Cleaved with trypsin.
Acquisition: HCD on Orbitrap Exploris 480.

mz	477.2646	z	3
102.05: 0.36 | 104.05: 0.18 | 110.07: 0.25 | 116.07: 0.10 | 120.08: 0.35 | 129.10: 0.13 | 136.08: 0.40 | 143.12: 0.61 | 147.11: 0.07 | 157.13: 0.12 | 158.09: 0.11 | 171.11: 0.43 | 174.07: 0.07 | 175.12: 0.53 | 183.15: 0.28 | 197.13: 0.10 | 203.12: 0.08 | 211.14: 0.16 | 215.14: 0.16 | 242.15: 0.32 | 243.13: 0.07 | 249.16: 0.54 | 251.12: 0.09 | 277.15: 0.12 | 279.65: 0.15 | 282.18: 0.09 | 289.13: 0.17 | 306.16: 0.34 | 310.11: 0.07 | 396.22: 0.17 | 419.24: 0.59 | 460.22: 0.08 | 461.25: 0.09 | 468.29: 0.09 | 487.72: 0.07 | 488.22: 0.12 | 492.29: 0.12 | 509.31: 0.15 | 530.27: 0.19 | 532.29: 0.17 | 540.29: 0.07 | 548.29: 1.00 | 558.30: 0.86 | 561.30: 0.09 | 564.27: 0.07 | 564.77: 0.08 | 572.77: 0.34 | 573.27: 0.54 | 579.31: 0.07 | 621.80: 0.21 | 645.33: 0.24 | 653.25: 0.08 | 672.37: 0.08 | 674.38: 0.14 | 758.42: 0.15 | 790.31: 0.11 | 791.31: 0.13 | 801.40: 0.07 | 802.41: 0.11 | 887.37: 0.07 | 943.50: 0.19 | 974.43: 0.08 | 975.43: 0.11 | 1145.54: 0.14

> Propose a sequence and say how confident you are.
YIPLANLSPTQGR (confidence 99%)

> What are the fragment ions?
136.08 (immonium Y), 158.09 (y1-NH3), 175.12 (y1), 249.16 (a2), 277.15 (b2), 279.65 (y5++), 282.18 (PLA internal), 396.22 (PLAN internal), 461.25 (y4), 509.31 (PLANL internal), 540.29 (y5-H2O), 558.30 (y5), 645.33 (y6), 672.37 (b6), 758.42 (y7), 943.50 (y9)
Looks chimeric with: AVALHGDHLDDPLEIMR [z=4] - 171.11 (b2), 242.15 (b3), 306.16 (y2), 419.24 (y3), 548.29 (y4), 801.40 (b8)